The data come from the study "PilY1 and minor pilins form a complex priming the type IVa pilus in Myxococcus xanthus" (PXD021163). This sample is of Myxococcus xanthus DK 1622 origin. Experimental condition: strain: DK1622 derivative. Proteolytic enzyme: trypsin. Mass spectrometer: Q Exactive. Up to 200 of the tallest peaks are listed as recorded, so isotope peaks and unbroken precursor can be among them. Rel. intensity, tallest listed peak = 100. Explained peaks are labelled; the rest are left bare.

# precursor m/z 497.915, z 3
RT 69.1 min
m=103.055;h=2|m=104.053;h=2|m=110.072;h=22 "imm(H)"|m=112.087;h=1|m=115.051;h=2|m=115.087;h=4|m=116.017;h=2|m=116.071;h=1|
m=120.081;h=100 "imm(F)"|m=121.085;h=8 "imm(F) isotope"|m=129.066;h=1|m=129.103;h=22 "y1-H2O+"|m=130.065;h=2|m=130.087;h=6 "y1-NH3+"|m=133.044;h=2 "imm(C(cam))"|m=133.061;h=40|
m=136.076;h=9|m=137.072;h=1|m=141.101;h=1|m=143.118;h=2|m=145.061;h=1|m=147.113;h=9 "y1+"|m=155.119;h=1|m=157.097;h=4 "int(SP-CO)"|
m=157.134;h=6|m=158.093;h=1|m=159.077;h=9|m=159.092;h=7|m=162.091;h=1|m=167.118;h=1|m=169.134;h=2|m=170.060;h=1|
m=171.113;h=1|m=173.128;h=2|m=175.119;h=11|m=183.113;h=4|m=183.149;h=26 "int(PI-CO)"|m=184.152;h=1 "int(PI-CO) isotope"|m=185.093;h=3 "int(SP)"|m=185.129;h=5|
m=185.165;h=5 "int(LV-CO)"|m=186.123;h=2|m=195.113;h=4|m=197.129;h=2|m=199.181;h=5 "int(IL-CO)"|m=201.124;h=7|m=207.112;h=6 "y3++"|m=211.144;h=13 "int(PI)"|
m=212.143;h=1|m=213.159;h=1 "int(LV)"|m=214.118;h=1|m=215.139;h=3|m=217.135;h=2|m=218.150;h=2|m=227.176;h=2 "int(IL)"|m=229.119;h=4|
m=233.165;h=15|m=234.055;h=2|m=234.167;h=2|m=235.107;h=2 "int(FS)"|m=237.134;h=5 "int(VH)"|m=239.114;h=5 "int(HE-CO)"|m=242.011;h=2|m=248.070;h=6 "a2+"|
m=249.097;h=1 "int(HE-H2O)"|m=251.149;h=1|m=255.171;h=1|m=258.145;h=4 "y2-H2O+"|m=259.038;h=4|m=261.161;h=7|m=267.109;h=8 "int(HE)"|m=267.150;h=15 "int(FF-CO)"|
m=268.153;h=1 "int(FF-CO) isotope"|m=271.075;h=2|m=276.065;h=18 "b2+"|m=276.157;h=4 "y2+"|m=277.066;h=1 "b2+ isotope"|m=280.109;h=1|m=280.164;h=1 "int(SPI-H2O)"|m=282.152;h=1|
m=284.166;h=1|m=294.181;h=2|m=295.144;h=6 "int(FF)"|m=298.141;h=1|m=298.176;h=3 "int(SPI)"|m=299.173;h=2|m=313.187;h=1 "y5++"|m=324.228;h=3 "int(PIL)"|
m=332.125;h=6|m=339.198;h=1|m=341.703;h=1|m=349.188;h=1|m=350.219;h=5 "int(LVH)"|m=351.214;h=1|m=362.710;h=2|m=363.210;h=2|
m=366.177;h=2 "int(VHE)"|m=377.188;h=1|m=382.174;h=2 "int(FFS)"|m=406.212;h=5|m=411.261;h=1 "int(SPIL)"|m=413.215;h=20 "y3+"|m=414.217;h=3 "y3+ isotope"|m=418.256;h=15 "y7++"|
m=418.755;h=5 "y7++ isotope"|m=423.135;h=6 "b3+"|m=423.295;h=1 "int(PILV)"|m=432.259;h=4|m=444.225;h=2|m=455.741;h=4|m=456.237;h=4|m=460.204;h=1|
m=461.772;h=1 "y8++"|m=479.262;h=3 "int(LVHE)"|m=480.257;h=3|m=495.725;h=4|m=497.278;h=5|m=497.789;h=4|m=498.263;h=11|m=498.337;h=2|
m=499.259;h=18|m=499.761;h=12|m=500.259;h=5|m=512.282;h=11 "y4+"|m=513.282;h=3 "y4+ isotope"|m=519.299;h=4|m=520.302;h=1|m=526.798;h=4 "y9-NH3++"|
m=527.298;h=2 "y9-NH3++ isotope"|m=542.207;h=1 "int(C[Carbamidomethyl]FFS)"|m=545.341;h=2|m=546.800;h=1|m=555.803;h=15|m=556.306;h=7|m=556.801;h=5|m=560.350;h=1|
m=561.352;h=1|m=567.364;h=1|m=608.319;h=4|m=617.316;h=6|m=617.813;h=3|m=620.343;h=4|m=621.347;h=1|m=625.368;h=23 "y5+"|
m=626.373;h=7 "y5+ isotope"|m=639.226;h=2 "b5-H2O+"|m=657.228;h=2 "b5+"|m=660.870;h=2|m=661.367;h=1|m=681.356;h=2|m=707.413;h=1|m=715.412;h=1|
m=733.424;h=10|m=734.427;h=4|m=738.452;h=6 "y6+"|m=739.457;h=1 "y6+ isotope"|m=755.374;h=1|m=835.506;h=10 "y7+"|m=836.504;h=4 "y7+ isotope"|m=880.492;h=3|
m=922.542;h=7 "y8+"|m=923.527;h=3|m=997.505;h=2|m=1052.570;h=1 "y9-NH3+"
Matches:
1. DC[Carbamidomethyl]FFSPILVHEK | confident, 99%
Calculated mass: 1490.7228 Da
Share of listed intensity explained: 55%
Organism: Myxococcus xanthus
Precursor neutral mass: 1490.723 Da